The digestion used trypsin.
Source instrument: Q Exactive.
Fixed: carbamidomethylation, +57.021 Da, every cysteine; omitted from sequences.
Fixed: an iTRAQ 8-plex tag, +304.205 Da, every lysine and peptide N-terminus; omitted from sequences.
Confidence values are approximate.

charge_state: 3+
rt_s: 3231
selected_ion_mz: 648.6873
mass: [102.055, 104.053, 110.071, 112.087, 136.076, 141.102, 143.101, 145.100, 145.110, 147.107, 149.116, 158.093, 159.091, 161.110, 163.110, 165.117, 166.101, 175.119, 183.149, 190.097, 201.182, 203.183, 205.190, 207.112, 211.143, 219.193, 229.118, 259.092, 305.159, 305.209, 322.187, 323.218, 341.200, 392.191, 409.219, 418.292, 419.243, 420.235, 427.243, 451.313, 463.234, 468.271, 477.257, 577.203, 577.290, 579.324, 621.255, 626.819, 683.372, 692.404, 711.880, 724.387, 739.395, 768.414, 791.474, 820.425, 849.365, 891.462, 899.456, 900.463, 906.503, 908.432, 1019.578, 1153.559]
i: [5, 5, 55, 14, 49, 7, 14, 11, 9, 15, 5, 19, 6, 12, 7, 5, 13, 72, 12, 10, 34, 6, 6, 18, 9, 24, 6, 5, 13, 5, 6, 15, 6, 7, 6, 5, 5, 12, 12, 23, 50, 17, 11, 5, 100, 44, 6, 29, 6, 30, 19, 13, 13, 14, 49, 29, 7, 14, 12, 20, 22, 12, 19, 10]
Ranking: {"YGREDLDVLGLSFR": "99%"}
Modifications: only the fixed ones
Molecular formula: C80[13C]7H138N23[15N]O26
Share of listed intensity explained: 56%
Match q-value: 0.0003
Order taken from the database: G2-R3, E4-D5
Annotation: 175.119 y1, 322.187 y2, 409.219 y3, 579.324 y5, 692.404 y6, 791.474 y7, 906.503 y8, 1019.578 y9, 468.271 b1, 341.200 b3++, 463.234 b5++, 1153.559 b7, 577.290 b7++, 626.819 b8++, 683.372 b9++, 711.880 b10++, 768.414 b11++, 158.093 y1-NH3, 305.159 y2-NH3, 392.191 y3-NH3, 908.432 b5-NH3, 229.118 int. DL, 102.055 E immonium, 112.087 R-NH3 immonium, 136.076 Y immonium, 305.209 intact tag